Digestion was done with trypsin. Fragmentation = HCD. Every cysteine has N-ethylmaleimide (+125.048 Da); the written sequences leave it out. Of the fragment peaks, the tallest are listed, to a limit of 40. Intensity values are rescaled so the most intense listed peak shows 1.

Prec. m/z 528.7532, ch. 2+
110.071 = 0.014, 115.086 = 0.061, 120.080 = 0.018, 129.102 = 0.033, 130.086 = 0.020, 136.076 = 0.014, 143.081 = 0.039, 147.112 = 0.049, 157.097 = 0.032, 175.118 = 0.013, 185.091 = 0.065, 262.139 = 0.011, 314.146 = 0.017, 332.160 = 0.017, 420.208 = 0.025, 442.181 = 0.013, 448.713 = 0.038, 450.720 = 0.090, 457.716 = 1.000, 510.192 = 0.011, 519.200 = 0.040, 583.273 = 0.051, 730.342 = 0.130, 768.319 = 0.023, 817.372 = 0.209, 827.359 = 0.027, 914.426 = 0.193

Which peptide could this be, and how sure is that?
{"AAPSFYSADK": 0.99}

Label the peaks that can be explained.
a2 = 115.086; imm. F = 120.080; y1-H2O = 129.102; y1-NH3 = 130.086; imm. Y = 136.076; b2 = 143.081; y1 = 147.112; internal PS-CO = 157.097; internal PS = 185.091; y2 = 262.139; internal PSF = 332.160; y4 = 420.208; y8-H2O++ = 448.713; y8++ = 457.716; y5 = 583.273; y6 = 730.342; y7 = 817.372; y8 = 914.426